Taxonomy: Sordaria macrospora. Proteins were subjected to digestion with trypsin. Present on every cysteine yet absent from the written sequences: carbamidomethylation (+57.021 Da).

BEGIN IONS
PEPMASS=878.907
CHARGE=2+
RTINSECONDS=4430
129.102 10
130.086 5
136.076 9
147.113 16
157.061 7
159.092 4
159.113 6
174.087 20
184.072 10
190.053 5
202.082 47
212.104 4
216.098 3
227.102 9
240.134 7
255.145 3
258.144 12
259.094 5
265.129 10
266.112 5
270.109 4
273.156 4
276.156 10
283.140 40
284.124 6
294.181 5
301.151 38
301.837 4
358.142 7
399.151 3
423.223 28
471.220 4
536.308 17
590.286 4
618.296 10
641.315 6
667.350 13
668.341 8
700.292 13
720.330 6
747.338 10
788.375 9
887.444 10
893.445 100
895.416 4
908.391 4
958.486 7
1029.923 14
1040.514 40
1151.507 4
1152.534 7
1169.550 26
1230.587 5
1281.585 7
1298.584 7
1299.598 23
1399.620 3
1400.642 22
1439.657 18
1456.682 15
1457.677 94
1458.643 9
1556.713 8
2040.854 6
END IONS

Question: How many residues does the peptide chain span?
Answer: Number of residues: 15.

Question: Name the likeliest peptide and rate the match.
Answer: NSVGTEEFPEMLFEK
Confidence in the match: 0.99
Alternative assignments: none found

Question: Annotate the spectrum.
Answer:
* 147.113 = y(1)
* 276.156 = y(2)
* 423.223 = y(3)
* 536.308 = y(4)
* 667.350 = y(5)
* 893.445 = y(7)
* 1040.514 = y(8)
* 1169.550 = y(9)
* 202.082 = b(2)
* 301.151 = b(3)
* 129.102 = y(1)-H2O
* 130.086 = y(1)-NH3
* 258.144 = y(2)-H2O
* 1152.534 = y(9)-NH3
* 720.330 = y(12)-NH3^2
* 184.072 = b(2)-H2O
* 283.140 = b(3)-H2O
* 284.124 = b(3)-NH3
* 174.087 = a(2)
* 273.156 = a(3)
* 227.102 = int. PE
* 259.094 = int. EE
* 358.142 = int. PEM
* 618.296 = int. PEMLF
* 747.338 = int. PEMLFE

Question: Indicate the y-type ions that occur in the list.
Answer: y1, y2, y3, y4, y5, y7, y8 and y9.

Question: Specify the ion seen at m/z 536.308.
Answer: It is y(4) at m/z 536.308: the last 4 residues (LFEK), charge 1+.

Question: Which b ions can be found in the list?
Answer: b2 and b3.